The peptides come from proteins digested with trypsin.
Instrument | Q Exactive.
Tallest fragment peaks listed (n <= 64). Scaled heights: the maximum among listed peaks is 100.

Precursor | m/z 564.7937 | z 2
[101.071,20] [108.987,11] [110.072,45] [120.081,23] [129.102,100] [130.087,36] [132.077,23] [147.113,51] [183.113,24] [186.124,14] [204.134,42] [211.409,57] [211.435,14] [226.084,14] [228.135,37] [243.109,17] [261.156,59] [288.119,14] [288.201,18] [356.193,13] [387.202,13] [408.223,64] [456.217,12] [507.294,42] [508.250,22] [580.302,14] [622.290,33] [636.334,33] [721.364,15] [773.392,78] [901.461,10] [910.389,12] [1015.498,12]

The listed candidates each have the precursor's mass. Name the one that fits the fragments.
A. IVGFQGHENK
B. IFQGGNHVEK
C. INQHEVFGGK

Candidate C: INQHEVFGGK. Matched b and y ions per candidate: 4 for A, 4 for B and 15 for C.

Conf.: 99%
Annotated peaks: 101.07 is imm. Q | 110.07 is imm. H | 120.08 is imm. F | 129.10 is y1-H2O | 130.09 is y1-NH3 | 147.11 is y1 | 186.12 is y2-H2O | 204.13 is y2 | 228.14 is b2 | 243.11 is internal-NQ | 261.16 is y3 | 356.19 is b3 | 387.20 is y7^2 | 408.22 is y4 | 507.29 is y5 | 508.25 is y9^2 | 622.29 is b5 | 636.33 is y6 | 721.36 is b6 | 773.39 is y7 | 901.46 is y8 | 1015.50 is y9